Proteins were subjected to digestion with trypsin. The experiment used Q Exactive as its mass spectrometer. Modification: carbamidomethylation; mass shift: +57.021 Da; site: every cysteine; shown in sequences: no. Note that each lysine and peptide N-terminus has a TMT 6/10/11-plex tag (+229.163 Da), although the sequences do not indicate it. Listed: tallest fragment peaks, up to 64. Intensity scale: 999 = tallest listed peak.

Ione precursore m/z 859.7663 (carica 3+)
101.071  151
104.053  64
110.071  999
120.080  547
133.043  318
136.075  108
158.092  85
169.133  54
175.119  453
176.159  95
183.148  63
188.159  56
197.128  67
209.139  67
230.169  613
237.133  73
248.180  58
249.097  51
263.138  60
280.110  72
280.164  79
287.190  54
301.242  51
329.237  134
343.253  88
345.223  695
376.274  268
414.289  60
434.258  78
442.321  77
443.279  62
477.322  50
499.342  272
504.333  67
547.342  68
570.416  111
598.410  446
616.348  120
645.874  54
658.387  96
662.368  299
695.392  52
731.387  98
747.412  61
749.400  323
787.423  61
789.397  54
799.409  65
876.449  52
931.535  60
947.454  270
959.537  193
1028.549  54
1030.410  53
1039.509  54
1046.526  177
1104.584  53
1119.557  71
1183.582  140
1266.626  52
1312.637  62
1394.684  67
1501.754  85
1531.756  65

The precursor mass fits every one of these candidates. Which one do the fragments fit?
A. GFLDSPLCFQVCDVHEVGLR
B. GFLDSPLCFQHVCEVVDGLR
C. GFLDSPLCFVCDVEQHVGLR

Answer: B (GFLDSPLCFQHVCEVVDGLR). How many b and y ions does each candidate match? 12 for A, 18 for B and 10 for C.

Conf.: almost certain
Peak identities: 101.071 [immonium Q]; 110.071 [immonium H]; 120.080 [immonium F]; 133.043 [immonium C(cam)]; 158.092 [y1-NH3]; 175.119 [y1]; 209.139 [int(HV-CO)]; 230.169 [tag ion]; 237.133 [int(HV)]; 280.164 [y5++]; 287.190 [b1]; 345.223 [y3]; 434.258 [b2]; 547.342 [b3]; 658.387 [y6]; 662.368 [b4]; 731.387 [b5-H2O]; 749.400 [b5]; 787.423 [y7]; 931.535 [a7]; 947.454 [y8]; 959.537 [b7]; 1046.526 [y9]; 1119.557 [b8]; 1183.582 [y10]; 1266.626 [b9]; 1394.684 [b10]; 1531.756 [b11]